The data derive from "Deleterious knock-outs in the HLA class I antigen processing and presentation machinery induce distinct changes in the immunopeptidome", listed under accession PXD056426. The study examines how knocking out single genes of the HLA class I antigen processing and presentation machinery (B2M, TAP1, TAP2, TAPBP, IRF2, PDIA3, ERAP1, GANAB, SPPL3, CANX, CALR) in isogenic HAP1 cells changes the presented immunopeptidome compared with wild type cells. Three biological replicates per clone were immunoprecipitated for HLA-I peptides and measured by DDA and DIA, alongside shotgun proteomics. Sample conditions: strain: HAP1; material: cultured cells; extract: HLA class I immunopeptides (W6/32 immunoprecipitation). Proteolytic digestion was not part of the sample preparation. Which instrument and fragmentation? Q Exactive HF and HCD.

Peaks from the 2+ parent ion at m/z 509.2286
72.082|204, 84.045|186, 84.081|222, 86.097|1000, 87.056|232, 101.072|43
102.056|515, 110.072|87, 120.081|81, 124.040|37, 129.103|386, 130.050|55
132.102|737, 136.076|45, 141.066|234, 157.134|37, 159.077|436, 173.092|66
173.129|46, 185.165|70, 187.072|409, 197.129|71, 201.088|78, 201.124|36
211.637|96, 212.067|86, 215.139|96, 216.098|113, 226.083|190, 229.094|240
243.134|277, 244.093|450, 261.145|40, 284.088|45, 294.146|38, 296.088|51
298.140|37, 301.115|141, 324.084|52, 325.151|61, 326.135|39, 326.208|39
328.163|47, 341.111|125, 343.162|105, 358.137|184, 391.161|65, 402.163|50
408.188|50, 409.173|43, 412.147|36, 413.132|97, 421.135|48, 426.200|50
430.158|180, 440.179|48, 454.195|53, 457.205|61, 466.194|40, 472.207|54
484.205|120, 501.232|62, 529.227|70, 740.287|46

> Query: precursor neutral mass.
Neutral mass: 1016.443 Da; formula: (m/z − 1.00728) × 2.

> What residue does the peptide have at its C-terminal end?
L/I = leucine or isoleucine.

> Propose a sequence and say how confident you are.
GENEVNNEL, probability 0.99

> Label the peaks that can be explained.
72.082 Imm-V
84.045 Imm-E-H2O
86.097 Imm-L/I
87.056 Imm-N
102.056 Imm-E
132.102 y1
159.077 a2
187.072 b2
216.098 int(EN-CO)
226.083 int(EN-H2O)
229.094 int(NN)
243.134 y2-H2O
244.093 int(EN)
261.145 y2
284.088 b3-NH3
301.115 b3
325.151 int(NEV-H2O)
328.163 int(VNN)
343.162 int(NEV)
358.137 int(NNE)
402.163 a4
412.147 b4-H2O
413.132 b4-NH3
430.158 b4
457.205 int(NEVN)
472.207 y4-NH3
501.232 a5
529.227 b5
740.287 b7-NH3

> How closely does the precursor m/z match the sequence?
Error +1.6 ppm vs. calculated m/z 509.2278.

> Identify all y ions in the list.
y1 and y2.